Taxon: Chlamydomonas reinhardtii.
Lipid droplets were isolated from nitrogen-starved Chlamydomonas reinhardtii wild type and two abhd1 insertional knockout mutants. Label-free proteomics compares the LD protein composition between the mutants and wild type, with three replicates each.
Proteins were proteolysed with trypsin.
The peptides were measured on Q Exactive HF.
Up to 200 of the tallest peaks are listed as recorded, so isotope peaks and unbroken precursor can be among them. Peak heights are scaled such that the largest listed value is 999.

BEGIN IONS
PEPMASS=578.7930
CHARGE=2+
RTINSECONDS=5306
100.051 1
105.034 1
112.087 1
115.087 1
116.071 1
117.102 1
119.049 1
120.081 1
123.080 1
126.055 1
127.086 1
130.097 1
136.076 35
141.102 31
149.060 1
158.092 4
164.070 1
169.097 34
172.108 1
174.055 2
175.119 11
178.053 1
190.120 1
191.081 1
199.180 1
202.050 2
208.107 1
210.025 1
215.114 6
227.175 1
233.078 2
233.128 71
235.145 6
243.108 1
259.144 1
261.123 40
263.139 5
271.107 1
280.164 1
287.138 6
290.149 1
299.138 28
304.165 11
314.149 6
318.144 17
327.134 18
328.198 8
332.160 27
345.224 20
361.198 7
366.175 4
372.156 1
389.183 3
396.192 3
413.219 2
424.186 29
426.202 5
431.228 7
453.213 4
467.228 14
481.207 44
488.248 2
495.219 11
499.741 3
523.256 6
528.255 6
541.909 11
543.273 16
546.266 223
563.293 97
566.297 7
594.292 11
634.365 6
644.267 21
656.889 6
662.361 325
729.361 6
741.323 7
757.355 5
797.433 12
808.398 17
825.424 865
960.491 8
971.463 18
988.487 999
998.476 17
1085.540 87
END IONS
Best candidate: APYYVW[Dioxidation]IGR
Confidence in the match: strong, 90%
Molecular formula: C56H77N13O14 | Calculated monoisotopic mass: 1155.5713 Da | Bonds covered: 7 of 8 | From protein: Betaine lipid synthase (BTA1, Q6DN05) | Neutral mass: 1155.571 Da | Residues the ladder does not order: I7-G8
Matched peaks: 112.087 immonium R-NH3, 136.076 immonium Y, 141.102 a2, 158.092 y1-NH3, 169.097 b2, 175.119 y1, 215.114 y2-NH3, 233.128 internal PY-CO, 235.145 internal YV-CO, 261.123 internal PY, 263.139 internal YV, 290.149 internal VW[Dioxidation]-CO, 299.138 internal YY-CO, 304.165 a3, 314.149 b3-H2O, 318.144 internal VW[Dioxidation], 327.134 internal YY, 328.198 y3-NH3, 332.160 b3, 345.224 y3, 389.183 internal W[Dioxidation]IG, 413.219 y6++, 424.186 internal PYY, 426.202 internal YYV, 431.228 internal VW[Dioxidation]I, 467.228 a4, 481.207 internal YVW[Dioxidation], 488.248 internal VW[Dioxidation]IG, 495.219 b4, 523.256 internal PYYV, 543.273 y8++, 546.266 y4-NH3, 563.293 y4, 566.297 a5, 594.292 b5, 644.267 internal YYVW[Dioxidation], 662.361 y5, 741.323 internal PYYVW[Dioxidation], 808.398 y6-NH3, 825.424 y6, 971.463 y7-NH3, 988.487 y7, 1085.540 y8